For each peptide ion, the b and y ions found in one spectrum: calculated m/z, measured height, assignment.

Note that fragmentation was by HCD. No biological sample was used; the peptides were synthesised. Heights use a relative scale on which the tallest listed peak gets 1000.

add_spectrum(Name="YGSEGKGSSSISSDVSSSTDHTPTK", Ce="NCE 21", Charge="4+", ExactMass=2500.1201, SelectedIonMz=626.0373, mz=np.array([221.092, 470.704, 483.555, 521.250, 527.246, 530.749, 550.260, 580.283, 608.282, 622.283, 627.289, 637.797, 681.313, 688.994, 724.829, 732.008, 761.019, 780.026, 781.371, 824.887, 940.401, 1053.485]), intensity=np.array([143, 47, 101, 59, 126, 105, 59, 96, 44, 349, 85, 167, 239, 88, 1000, 95, 377, 341, 136, 61, 149, 41]), annotation=["b2", "b10^2+", "y14^3+", "y15^3+", "b11^2+", "y10^2+", "y16^3+", "y11^2+", "y18^3+", "b6", "y19^3+", "y12^2+", "y13^2+", "y21^3+", "y14^2+", "y22^3+", "y23^3+", "y24^3+", "y15^2+", "y16^2+", "b10", "b11"])

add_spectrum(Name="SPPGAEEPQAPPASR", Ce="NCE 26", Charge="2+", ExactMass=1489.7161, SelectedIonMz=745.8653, mz=np.array([185.092, 262.151, 282.145, 339.166, 410.203, 412.225, 430.241, 527.294, 539.246, 598.331, 653.823, 668.289, 702.349, 823.442, 893.400, 952.485, 964.437, 1081.527, 1152.564, 1209.586, 1306.639]), intensity=np.array([450, 37, 53, 56, 122, 28, 52, 618, 94, 108, 729, 361, 731, 764, 28, 233, 299, 193, 85, 182, 1000]), annotation=["b2", "y2", "b3", "b4", "b5", "y8^2+", "y4", "y5", "b6", "y6", "y13^2+", "b7", "y14^2+", "y8", "b9", "y9", "b10", "y10", "y11", "y12", "y13"])

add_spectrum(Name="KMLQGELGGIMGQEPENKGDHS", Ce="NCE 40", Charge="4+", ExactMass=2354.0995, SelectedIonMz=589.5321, mz=np.array([106.050, 243.109, 251.146, 260.143, 295.135, 344.178, 358.136, 373.227, 415.157, 429.231, 442.199, 501.285, 543.252, 558.307, 599.260, 657.295, 664.780, 672.344, 687.349, 778.344, 786.338, 800.433, 883.390, 914.476, 1012.433, 1027.560, 1197.513]), intensity=np.array([331, 395, 128, 57, 26, 21, 52, 125, 252, 25, 359, 88, 198, 136, 287, 231, 158, 69, 528, 230, 104, 51, 1000, 389, 92, 88, 76]), annotation=["y1", "y2", "b4^2+", "b2", "y8^3+", "b6^2+", "y3", "b3", "y4", "b8^2+", "y8^2+", "b4", "y5", "b5", "y11^2+", "y6", "y12^2+", "b13^2+", "b6", "y15^2+", "y7", "b7", "y8", "b9", "y9", "b10", "y11"])

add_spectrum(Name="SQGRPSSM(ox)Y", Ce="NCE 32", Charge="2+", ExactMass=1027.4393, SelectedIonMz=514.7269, mz=np.array([182.081, 216.098, 273.119, 329.117, 350.672, 416.149, 424.190, 429.220, 471.211, 526.273, 600.233, 613.305, 700.337, 756.334, 813.356, 847.373, 941.415]), intensity=np.array([192, 294, 13, 88, 55, 29, 224, 202, 35, 15, 129, 92, 227, 36, 1000, 330, 12]), annotation=["y1", "b2", "b3", "y2", "b7^2+", "y3", "b8^2+", "b4", "y8^2+", "b5", "y5", "b6", "b7", "y6", "y7", "b8", "y8"])

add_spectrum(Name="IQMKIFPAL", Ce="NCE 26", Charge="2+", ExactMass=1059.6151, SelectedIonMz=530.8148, mz=np.array([132.102, 203.139, 242.150, 300.192, 373.190, 381.223, 429.749, 447.260, 465.267, 474.273, 501.285, 560.344, 614.369, 761.438, 819.480, 858.491, 929.528, 947.538]), intensity=np.array([232, 35, 522, 485, 60, 21, 147, 127, 329, 96, 42, 10, 97, 421, 1000, 11, 356, 203]), annotation=["y1", "y2", "b2", "y3", "b3", "b6^2+", "b7^2+", "y4", "b8^2+", "y8^2+", "b4", "y5", "b5", "b6", "y7", "b7", "b8", "y8"])

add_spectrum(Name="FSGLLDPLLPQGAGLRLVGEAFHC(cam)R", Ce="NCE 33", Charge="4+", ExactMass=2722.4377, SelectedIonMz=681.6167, mz=np.array([175.119, 235.108, 236.608, 292.129, 310.142, 335.150, 345.661, 405.213, 438.693, 472.209, 518.297, 557.623, 589.974, 619.277, 622.819, 627.669, 633.324, 679.362, 690.314, 697.714, 707.872, 730.377, 743.391, 771.902, 830.453, 835.931, 843.461, 884.457, 940.999, 956.545, 975.447, 997.541, 1046.068, 1088.531, 1103.581, 1160.123]), intensity=np.array([20, 46, 6, 88, 5, 12, 4, 50, 3, 15, 21, 8, 198, 12, 3, 34, 43, 5, 26, 44, 33, 16, 21, 177, 6, 93, 50, 1000, 122, 11, 4, 32, 72, 6, 13, 3]), annotation=["y1", "b2", "y3^2+", "b3", "y4^2+", "y2", "y5^2+", "b4", "y7^2+", "y3", "b5", "y15^3+", "y16^3+", "y4", "y10^2+", "y17^3+", "b6", "y11^2+", "y5", "y19^3+", "y12^2+", "b7", "y13^2+", "y14^2+", "y23^3+", "y15^2+", "b8", "y16^2+", "y17^2+", "b9", "y8", "y18^2+", "y19^2+", "y9", "y20^2+", "y21^2+"])

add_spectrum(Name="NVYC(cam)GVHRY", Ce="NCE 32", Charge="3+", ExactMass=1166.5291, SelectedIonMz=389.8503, mz=np.array([182.081, 214.119, 238.124, 287.658, 316.169, 338.182, 396.185, 475.241, 477.716, 574.310, 631.331, 791.362]), intensity=np.array([514, 41, 292, 61, 158, 426, 654, 868, 193, 210, 1000, 590]), annotation=["y1", "b2", "y3^2+", "y4^2+", "y5^2+", "y2", "y6^2+", "y3", "y7^2+", "y4", "y5", "y6"])

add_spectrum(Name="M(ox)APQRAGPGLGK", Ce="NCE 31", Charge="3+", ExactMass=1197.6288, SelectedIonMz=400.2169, mz=np.array([147.113, 159.113, 204.134, 219.080, 236.150, 264.661, 300.650, 316.133, 317.218, 364.679, 374.240, 378.230, 441.716, 442.259, 471.293, 490.785, 498.258, 526.304, 528.314, 599.351, 728.351, 755.452, 882.425, 883.511]), intensity=np.array([145, 2, 290, 98, 32, 3, 7, 3, 40, 5, 35, 37, 5, 108, 61, 1000, 5, 117, 42, 35, 8, 37, 4, 30]), annotation=["y1", "y3^2+", "y2", "b2", "y5^2+", "y6^2+", "b5^2+", "b3", "y3", "b7^2+", "y4", "y8^2+", "b9^2+", "y9^2+", "y5", "y10^2+", "b10^2+", "y11^2+", "y6", "y7", "b7", "y8", "b9", "y9"])

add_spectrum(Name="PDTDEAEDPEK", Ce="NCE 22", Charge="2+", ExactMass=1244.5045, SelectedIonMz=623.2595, mz=np.array([147.113, 213.087, 276.155, 314.135, 373.208, 429.162, 488.235, 558.204, 617.278, 629.241, 688.315, 758.284, 817.357, 873.311, 932.384, 1033.432, 1099.406, 1148.459]), intensity=np.array([93, 439, 8, 137, 1000, 255, 181, 159, 147, 99, 255, 149, 211, 737, 153, 428, 86, 197]), annotation=["y1", "b2", "y2", "b3", "y3", "b4", "y4", "b5", "y5", "b6", "y6", "b7", "y7", "b8", "y8", "y9", "b10", "y10"])

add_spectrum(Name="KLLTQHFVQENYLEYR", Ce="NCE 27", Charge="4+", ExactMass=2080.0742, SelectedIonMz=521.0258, mz=np.array([169.595, 175.119, 234.116, 242.186, 290.658, 338.182, 355.270, 361.221, 365.882, 372.190, 408.896, 429.211, 434.756, 446.910, 456.318, 467.225, 484.290, 501.265, 548.319, 580.309, 584.377, 612.840, 669.862, 721.436, 743.372, 751.394, 807.936, 857.415, 868.504, 967.572, 986.458, 1095.631, 1224.674, 1338.716]), intensity=np.array([2, 56, 7, 10, 72, 330, 14, 22, 13, 32, 21, 3, 70, 9, 7, 1000, 203, 48, 416, 543, 9, 311, 632, 23, 172, 183, 6, 17, 15, 38, 4, 6, 2, 4]), annotation=["y2^2+", "y1", "y3^2+", "b2", "y4^2+", "y2", "b3", "b6^2+", "b9^3+", "y5^2+", "b10^3+", "y6^2+", "b7^2+", "b11^3+", "b4", "y3", "b8^2+", "b12^3+", "b9^2+", "y4", "b5", "b10^2+", "b11^2+", "b6", "y5", "b12^2+", "b13^2+", "y6", "b7", "b8", "y7", "b9", "b10", "b11"])

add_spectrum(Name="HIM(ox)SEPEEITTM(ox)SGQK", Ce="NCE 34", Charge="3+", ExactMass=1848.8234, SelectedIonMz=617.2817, mz=np.array([147.113, 251.150, 275.171, 283.634, 307.634, 332.193, 384.681, 398.186, 419.225, 420.681, 441.223, 485.218, 541.745, 566.260, 570.266, 592.269, 614.260, 618.792, 667.308, 711.313, 716.310, 768.356, 840.356, 881.440, 969.398, 1010.482, 1082.482, 1139.525, 1236.578]), intensity=np.array([67, 231, 41, 11, 37, 95, 42, 102, 251, 26, 19, 125, 9, 208, 12, 38, 1000, 27, 384, 32, 6, 751, 361, 163, 532, 89, 44, 18, 11]), annotation=["y1", "b2", "y2", "y5^2+", "b5^2+", "y3", "y7^2+", "b3", "y4", "b7^2+", "y8^2+", "b4", "b9^2+", "y5", "y10^2+", "b10^2+", "b5", "y11^2+", "y6", "b6", "b12^2+", "y7", "b7", "y8", "b8", "y9", "b9", "y10", "y11"])